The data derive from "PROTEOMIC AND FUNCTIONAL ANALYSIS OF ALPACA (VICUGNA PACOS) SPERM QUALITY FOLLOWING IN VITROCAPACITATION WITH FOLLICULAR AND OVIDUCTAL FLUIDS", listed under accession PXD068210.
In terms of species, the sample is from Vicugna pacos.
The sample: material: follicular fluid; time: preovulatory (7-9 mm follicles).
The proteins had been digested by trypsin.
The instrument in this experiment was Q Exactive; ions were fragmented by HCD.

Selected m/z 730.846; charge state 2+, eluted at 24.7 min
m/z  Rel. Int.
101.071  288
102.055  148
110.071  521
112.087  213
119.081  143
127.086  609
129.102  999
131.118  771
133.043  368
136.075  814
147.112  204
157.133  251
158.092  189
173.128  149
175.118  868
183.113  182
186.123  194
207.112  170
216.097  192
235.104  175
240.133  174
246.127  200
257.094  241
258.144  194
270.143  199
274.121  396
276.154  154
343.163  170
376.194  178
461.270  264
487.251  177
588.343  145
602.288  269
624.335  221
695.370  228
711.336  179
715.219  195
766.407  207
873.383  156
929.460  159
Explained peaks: none
Best candidate: unassigned
Precursor neutral mass: 1459.677 Da